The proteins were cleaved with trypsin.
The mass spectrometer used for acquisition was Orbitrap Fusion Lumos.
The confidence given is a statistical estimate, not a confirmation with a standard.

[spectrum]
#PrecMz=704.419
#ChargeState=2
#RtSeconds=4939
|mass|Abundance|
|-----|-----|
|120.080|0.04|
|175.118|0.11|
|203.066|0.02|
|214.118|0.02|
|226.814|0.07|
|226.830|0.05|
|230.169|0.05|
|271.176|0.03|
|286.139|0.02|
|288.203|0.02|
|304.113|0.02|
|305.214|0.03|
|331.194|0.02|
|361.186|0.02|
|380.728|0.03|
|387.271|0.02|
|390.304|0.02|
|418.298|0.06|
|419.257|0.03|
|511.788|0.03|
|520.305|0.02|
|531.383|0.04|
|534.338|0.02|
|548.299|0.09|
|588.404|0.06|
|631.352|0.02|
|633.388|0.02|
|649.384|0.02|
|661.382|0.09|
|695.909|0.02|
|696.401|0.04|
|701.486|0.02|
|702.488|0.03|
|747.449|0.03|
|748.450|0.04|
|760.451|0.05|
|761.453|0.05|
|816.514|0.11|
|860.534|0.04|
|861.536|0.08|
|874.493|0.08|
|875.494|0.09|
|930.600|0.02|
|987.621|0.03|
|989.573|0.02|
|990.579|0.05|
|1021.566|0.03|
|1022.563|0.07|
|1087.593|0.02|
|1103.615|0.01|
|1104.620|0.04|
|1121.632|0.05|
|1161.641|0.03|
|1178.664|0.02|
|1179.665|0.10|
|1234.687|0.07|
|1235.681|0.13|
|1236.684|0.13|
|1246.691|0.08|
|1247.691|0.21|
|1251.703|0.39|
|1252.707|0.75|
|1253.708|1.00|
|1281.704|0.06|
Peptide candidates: {"[+304.2071]-NEIVNFVLR": "99%"}
Mods: a TMTpro tag on the N-terminus | Elemental formula: C58[13C]7H107N15[15N]2O17 | Matched intensity: 18% | Cleavages seen: 8 of 8 | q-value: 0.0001 | Precursor neutral mass: 1406.823 Da | Order not fixed by the main ion series: none
Explained peaks:
y1+: 175.118
b2+: 548.299
b3+: 661.382
b5+ 13C: 875.494
b5+: 874.493
b4+: 760.451
y7+: 860.534
Imm-F: 120.080
b1+: 419.257
y2-NH3+: 271.176
tag ion: 305.214
b6+: 1021.566
y6+: 747.449
parent-NH3++: 695.909
y3+: 387.271
y5-NH3+: 631.352
y4+: 534.338
y2+: 288.203
y8+: 989.573
a2+: 520.305
a3+: 633.388